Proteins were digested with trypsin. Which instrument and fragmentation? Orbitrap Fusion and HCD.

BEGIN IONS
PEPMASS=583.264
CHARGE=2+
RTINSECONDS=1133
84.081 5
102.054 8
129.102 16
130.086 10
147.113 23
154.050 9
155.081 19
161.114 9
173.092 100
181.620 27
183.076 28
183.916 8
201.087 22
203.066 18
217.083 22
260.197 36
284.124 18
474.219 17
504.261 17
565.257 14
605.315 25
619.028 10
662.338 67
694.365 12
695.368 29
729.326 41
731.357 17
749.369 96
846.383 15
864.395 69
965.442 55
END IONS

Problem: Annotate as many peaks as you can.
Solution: 147.113 y1 +K | 260.197 y2 +L | 605.315 y5 +TED | 662.338 y6 +G | 749.369 y7 +S | 864.395 y8 +D | 965.442 y9 +T | 201.087 b2 +EA | 129.102 y1-H2O | 130.086 y1-NH3 | 731.357 y7-H2O | 846.383 y8-H2O | 474.219 y9-H2O++ | 183.076 b2-H2O | 284.124 b3-H2O | 102.054 a1 | 173.092 a2 | 203.066 DS internal | 217.083 TD internal | 84.081 immonium K-NH3

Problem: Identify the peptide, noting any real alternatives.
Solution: EATDSGTEDLK [0.99]

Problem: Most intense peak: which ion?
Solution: m/z: 173.092 | Ion: a2 | Description: the first 2 residues (EA), charge 1+, minus CO